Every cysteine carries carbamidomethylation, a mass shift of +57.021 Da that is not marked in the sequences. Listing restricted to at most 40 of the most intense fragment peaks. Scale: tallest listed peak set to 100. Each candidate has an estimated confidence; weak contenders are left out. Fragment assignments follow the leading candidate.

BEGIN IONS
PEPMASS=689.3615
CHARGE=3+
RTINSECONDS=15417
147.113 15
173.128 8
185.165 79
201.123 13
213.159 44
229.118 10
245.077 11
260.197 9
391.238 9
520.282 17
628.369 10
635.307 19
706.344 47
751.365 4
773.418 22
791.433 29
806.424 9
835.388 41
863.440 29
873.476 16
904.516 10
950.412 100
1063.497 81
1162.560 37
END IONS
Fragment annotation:
147.113,y1 +K
260.197,y2 +L
391.238,y3 +M
520.282,y4 +E
635.307,y5 +D
706.344,y6 +A
835.388,y7 +E
950.412,y8 +D
1063.497,y9 +L
1162.560,y10 +V
213.159,b2 +VL
628.369,b6
791.433,b7 +Y
904.516,b8 +L
773.418,b7-H2O
185.165,a2
173.128,LS-CO internal
201.123,LS internal
229.118,LD internal
245.077,DE internal
Possible peptides:
1. VLSTVQYLVLDEADEMLK: near certain
Modifications: none
Monoisotopic mass: 2065.0653 Da
Share of listed intensity explained: 91%
Bonds covered: 13 of 17
Organism: Pseudomonas putida
Neutral mass: 2065.063 Da
Stretches of unproven order: V1-L2, S3-Q6

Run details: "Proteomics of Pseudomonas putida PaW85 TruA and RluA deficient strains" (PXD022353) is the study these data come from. This sample is of Pseudomonas putida KT2440 origin. Recorded for this sample: strain: PaW85 (KT2440 isogenic); material: whole cells; genotype: truA deletion; medium: M9 glucose + casamino acids; time: mid-log phase. Enzymatic digestion was performed using trypsin. Instrument = LTQ Orbitrap XL.